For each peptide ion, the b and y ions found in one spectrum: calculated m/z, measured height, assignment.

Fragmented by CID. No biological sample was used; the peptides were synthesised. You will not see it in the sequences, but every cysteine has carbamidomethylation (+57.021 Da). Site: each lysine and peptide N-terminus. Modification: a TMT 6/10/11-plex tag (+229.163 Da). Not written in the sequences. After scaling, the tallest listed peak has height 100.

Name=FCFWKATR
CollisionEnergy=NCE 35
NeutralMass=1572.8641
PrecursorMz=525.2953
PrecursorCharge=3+
#m/z	norm. int.	annotation
175.119	19	y1
276.167	3	y2
347.204	4	y3
352.734	2	y4 2+
377.239	8	b1
445.774	8	y5 2+
537.269	10	b2
599.324	31	y7 2+
614.341	95	b5 2+
649.860	60	b6 2+
684.338	14	b3
700.383	100	b7 2+
704.462	2	y4
870.417	3	b4
890.541	1	y5
//

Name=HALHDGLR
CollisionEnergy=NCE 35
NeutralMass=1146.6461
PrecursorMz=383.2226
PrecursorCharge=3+
#m/z	norm. int.	annotation
175.119	4	y1
184.118	1	b1 2+
219.637	3	b2 2+
230.629	1	y4 2+
276.179	4	b3 2+
288.203	4	y2
299.159	100	y5 2+
345.224	54	y3
355.701	9	y6 2+
367.229	13	b1
391.219	2	y7 2+
402.222	21	b5 2+
430.732	8	b6 2+
438.266	29	b2
460.251	50	y4
487.274	5	b7 2+
551.350	56	b3
597.310	23	y5
710.394	1	y6
//

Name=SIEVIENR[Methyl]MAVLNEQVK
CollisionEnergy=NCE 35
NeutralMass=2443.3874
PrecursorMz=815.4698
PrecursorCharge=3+
#m/z	norm. int.	annotation
302.205	3	y3 2+
317.202	11	b1
366.726	2	y4 2+
376.276	37	y1
423.748	2	y5 2+
430.286	12	b2
475.344	15	y2
480.290	1	y6 2+
529.824	5	y7 2+
559.329	35	b3
565.343	46	y8 2+
592.845	23	b8 2+
603.403	30	y3
630.863	7	y9 2+
658.397	30	b4
693.884	14	b10 2+
715.921	12	y10 2+
732.445	16	y4
743.418	20	b11 2+
771.481	71	b5
772.943	100	y11 2+
799.961	15	b12 2+
837.464	21	y12 2+
846.488	24	y5
856.982	14	b13 2+
894.006	14	y13 2+
900.524	52	b6
921.503	32	b14 2+
943.540	35	y14 2+
959.572	25	y6
985.533	35	b15 2+
1008.061	21	y15 2+
1014.567	15	b7
1035.067	15	b16 2+
1058.641	17	y7
1064.604	17	y16 2+
1129.678	30	y8
1184.684	3	b8
1260.718	10	y9
1315.724	1	b9
1386.761	2	b10
1430.835	1	y10
1485.830	3	b11
1544.878	1	y11
1598.914	2	b12
1712.957	1	b13
1841.999	1	b14
//

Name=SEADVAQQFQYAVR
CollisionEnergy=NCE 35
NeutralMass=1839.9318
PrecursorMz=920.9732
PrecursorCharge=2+
#m/z	norm. int.	annotation
317.202	5	b1
345.224	2	y3
446.245	19	b2
508.288	5	y4
517.282	9	b3
632.309	100	b4
636.346	6	y5
731.377	30	b5
783.415	12	y6
802.414	23	b6
911.473	13	y7
930.473	13	b7
1039.532	16	y8
1058.532	16	b8
1110.569	35	y9
1205.600	8	b9
1209.637	75	y10
1324.664	15	y11
1333.659	9	b10
1395.702	20	y12
1496.722	6	b11
1524.744	7	y13
1567.759	5	b12
1666.827	11	b13
//

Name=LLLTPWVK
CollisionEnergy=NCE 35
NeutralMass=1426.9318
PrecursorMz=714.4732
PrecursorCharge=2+
#m/z	norm. int.	annotation
343.254	22	b1
376.276	21	y1
456.338	30	b2
475.344	8	y2
569.422	47	b3
661.423	4	y3
670.470	81	b4
758.476	100	y4
859.524	39	y5
953.602	5	b6
972.608	25	y6
1052.671	9	b7
1085.692	23	y7
//

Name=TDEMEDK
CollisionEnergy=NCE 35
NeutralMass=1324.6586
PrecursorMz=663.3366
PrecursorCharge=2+
#m/z	norm. int.	annotation
331.218	20	b1
376.276	100	y1
446.245	58	b2
491.303	19	y2
498.231	1	y6 2+
575.287	31	b3
620.345	20	y3
706.328	30	b4
751.386	24	y4
835.370	22	b5
880.428	42	y5
950.397	93	b6
995.455	15	y6
//

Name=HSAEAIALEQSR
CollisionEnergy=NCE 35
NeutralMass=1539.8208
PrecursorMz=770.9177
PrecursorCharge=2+
#m/z	norm. int.	annotation
262.151	2	y2
367.229	36	b1
390.210	25	y3
408.732	1	y7 2+
419.735	7	b6 2+
454.261	20	b2
455.253	13	b7 2+
508.772	1	y9 2+
511.795	6	b8 2+
519.252	15	y4
525.298	18	b3
544.291	1	y10 2+
576.317	4	b9 2+
632.336	18	y5
640.346	3	b10 2+
654.341	46	b4
683.862	5	b11 2+
703.373	37	y6
725.378	39	b5
816.457	19	y7
838.462	44	b6
887.495	54	y8
909.499	37	b7
1016.537	24	y9
1022.583	23	b8
1087.574	45	y10
1151.626	33	b9
1174.606	100	y11
1279.684	7	b10
1366.716	10	b11
//